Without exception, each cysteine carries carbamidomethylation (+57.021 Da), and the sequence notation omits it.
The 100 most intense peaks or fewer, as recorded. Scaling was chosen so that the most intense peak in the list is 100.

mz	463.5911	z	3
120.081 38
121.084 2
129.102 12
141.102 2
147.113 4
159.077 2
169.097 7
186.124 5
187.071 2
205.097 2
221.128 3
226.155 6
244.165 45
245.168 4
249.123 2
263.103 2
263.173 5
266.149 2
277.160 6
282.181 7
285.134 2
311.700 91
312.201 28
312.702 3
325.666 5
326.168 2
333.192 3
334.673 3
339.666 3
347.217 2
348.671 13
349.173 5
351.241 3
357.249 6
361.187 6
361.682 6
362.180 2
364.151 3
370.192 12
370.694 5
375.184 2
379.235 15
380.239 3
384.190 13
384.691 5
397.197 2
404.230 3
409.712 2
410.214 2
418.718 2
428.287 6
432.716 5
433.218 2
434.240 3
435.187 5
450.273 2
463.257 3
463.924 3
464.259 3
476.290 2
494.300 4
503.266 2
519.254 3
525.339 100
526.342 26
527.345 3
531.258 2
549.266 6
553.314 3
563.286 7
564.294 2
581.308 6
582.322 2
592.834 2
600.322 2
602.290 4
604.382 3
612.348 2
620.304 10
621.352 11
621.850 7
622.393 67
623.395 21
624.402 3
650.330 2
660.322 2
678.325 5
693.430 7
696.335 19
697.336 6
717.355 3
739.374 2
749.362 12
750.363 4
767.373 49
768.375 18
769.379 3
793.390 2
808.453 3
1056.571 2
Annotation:
147.113 y1
244.165 y2
357.249 y3
428.287 y4
525.339 y5
263.173 y5(2+)
622.393 y6
311.700 y6(2+)
693.430 y7
347.217 y7(2+)
808.453 y8
1056.571 y10
592.834 y11(2+)
621.352 y12(2+)
205.097 b2
333.192 b3
434.240 b4
581.308 b5
696.335 b6
348.671 b6(2+)
767.373 b7
384.190 b7(2+)
432.716 b8(2+)
129.102 y1-18
226.155 y2-18
612.348 y12-18(2+)
678.325 b6-18
339.666 b6-18(2+)
749.362 b7-18
375.184 b7-18(2+)
553.314 a5
739.374 a7
141.102 int(AP-28)
159.077 int(DA-28)
169.097 int(AP)
186.124 int(GK)
187.071 int(DA)
221.128 int(TF-28)
249.123 int(TF)
263.103 int(FD)
266.149 int(APP)
282.181 int(PAL)
364.151 int(TFD)
379.235 int(PPAL)
435.187 int(TFDA)
476.290 int(PPALP)
120.081 imm. F
121.084 imm. F 13C
245.168 y2 13C
312.201 y6(2+) 13C
312.702 y6(2+) 13C2
349.173 b6(2+) 13C
380.239 int(PPAL) 13C
384.691 b7(2+) 13C
433.218 b8(2+) 13C
526.342 y5 13C
527.345 y5 13C2
621.850 y12(2+) 13C
623.395 y6 13C
624.402 y6 13C2
697.336 b6 13C
750.363 b7-18 13C
768.375 b7 13C
769.379 b7 13C2
Proposed peptide: FGKTFDAPPALPK
Probability correct: 0.99
Modified residues: none
Molecular formula: C67H101N15O17
Precursor error: +1.1 ppm
Explained intensity: 85%
Measured neutral mass: 1387.751 Da

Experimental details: The sample: run type: standard. Fragmentation = HCD. Material: synthetic peptides.